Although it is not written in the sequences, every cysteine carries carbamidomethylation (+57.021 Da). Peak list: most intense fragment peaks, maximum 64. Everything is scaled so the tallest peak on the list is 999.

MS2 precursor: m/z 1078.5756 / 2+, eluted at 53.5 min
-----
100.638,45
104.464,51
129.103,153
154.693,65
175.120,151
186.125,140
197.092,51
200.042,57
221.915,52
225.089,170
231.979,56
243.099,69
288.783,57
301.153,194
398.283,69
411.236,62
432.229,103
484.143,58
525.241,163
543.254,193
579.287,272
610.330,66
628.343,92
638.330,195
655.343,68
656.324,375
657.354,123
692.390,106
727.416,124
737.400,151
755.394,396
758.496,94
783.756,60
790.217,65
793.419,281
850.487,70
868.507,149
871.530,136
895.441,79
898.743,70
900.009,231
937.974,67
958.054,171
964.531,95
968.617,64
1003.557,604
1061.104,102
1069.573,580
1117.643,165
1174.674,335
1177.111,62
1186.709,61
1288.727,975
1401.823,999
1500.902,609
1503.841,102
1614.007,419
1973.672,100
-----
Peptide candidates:
1. [Carbamyl]-AENGKLVINGNPITIFQER - 90%
PTMs: carbamylation on the N-terminus | Precursor mass error: -0.9 ppm | Intensity explained: 36% | Bond coverage: 8 of 18 | Stretches of unproven order: A1-N3, G4-K5, I8-N11, P12-I13, T14-I15, F16-E18
Explained peaks: y1 (175.120) | b5-H2O (525.241) | b5 (543.254) | y4 (579.287) | a6 (628.343) | b6-H2O (638.330) | b6 (656.324) | b7-H2O (737.400) | b7 (755.394) | y6 (793.419) | b8-H2O (850.487) | y16²⁺ (900.009) | b9-H2O (964.531) | y8 (1003.557) | parent-H2O²⁺ (1069.573)

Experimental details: The specimen is from Homo sapiens. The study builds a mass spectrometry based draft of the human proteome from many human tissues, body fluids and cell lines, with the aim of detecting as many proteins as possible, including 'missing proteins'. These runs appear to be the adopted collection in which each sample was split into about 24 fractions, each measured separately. Proteolysis was carried out with trypsin. Fragmentation mode: HCD.